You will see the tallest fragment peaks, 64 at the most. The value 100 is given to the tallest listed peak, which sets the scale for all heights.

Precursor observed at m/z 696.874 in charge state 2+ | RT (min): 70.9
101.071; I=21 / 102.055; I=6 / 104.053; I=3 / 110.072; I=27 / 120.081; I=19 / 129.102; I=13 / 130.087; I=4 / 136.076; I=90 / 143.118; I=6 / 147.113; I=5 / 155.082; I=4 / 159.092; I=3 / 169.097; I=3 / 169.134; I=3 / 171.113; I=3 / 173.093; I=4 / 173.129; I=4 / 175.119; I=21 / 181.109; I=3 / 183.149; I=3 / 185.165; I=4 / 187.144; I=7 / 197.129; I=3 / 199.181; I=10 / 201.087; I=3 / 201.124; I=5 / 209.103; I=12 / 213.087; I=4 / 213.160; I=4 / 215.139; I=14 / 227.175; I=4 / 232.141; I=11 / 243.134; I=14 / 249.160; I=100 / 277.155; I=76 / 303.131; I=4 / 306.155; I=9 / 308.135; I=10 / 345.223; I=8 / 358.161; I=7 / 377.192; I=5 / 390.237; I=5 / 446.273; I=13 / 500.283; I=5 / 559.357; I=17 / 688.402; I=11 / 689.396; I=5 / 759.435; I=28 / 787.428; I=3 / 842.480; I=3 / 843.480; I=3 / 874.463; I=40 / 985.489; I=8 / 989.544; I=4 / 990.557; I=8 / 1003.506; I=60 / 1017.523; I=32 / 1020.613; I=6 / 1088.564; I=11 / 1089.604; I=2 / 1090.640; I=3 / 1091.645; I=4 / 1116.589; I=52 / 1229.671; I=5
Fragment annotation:
- 175.119: y1
- 232.141: y2
- 345.223: y3
- 446.273: y4
- 559.357: y5
- 688.402: y6
- 759.435: y7
- 874.463: y8
- 1003.506: y9
- 1116.589: y10
- 1229.671: y11
- 277.155: b2
- 390.237: b3
- 985.489: y9-H2O
- 249.160: a2
- 143.118: internal IG-CO
- 171.113: internal IG
- 173.093: internal AE-CO
- 187.144: internal LT-CO
- 197.129: internal LT-H2O
- 199.181: internal LI-CO
- 201.087: internal AE
- 215.139: internal LT
- 227.175: internal LI
- 243.134: internal IE
- 358.161: internal IED
- 102.055: E immonium
- 136.076: Y immonium
What it could be:
1) YLIEDAELTIGR - high, 99%
Modified residues: none | Chemical formula: C62H101N15O21 | Calculated mass: 1391.7296 Da | Explained intensity: 71% | Bond coverage: 11 of 11 | Protein's organism: Myxococcus xanthus | Observed mass: 1391.733 Da | Order not fixed by the main ion series: none

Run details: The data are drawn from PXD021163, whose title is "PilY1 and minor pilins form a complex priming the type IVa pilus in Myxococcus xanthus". The specimen is from Myxococcus xanthus DK 1622. Recorded for this sample: strain: DK1622 derivative. Enzymatic digestion was performed using trypsin. Spectra were acquired on Q Exactive.